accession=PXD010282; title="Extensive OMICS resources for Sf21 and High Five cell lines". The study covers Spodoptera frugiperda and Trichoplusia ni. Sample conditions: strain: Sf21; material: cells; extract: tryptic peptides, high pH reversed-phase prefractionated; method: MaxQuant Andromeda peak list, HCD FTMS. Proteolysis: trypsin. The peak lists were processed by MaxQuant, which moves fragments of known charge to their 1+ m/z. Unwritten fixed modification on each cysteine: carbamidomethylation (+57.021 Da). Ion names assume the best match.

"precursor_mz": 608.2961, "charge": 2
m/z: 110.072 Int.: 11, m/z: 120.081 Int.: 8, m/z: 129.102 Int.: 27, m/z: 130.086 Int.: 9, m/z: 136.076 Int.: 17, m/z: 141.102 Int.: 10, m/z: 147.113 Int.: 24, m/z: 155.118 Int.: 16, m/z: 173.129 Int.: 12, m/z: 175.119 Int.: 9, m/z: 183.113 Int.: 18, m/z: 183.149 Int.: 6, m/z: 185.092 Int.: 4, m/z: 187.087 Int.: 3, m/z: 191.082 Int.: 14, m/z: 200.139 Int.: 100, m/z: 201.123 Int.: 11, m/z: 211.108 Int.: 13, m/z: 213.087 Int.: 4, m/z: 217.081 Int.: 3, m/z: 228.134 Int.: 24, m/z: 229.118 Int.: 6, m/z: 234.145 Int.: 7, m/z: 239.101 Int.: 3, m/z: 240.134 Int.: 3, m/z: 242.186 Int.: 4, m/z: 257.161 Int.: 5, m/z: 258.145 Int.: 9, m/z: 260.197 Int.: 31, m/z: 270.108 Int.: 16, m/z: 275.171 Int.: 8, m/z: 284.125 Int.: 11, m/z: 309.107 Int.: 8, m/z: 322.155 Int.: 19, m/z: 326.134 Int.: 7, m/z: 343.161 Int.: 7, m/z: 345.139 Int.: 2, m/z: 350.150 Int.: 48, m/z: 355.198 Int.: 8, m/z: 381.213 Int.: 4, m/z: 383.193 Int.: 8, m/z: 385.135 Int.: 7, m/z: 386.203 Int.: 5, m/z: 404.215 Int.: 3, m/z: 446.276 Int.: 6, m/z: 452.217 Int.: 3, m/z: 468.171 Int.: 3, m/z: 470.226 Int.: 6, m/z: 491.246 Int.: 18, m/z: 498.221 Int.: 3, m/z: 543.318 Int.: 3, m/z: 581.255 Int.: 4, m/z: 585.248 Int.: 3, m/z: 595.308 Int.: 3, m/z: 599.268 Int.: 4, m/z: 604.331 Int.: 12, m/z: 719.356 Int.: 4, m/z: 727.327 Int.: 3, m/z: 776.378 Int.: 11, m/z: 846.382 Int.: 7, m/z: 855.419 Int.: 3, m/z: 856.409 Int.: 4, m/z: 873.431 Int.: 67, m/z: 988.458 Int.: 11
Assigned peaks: y1-H2O (129.102) | y1-NH3 (130.086) | y1 (147.113) | int IS-CO (173.129) | int IS-H2O (183.113) | int DP-CO (185.092) | a2 (200.139) | int IS (201.123) | b2-NH3 (211.108) | int DP (213.087) | int SE (217.081) | b2 (228.134) | int ID (229.118) | y2-H2O (257.161) | y2-NH3 (258.145) | int DPG (270.108) | y2 (275.171) | b3-NH3 (326.134) | b3 (343.161) | int SEQ (345.139) | int IDPG (383.193) | int DPGD (385.135) | y3-H2O (386.203) | y3 (404.215) | int PGDIS (470.226) | y4 (491.246) | int PGDISE (599.268) | y5 (604.331) | y6 (719.356) | y7 (776.378) | y8-H2O (855.419) | y8-NH3 (856.409) | y8 (873.431) | y9 (988.458)
Peptide matches:
- NIDPGDISEQK: 99%
Mods: none
Molecular formula: C50H82N14O21
Error: -0.2 ppm
Intensity explained: 63%
Bond coverage: 9 of 10
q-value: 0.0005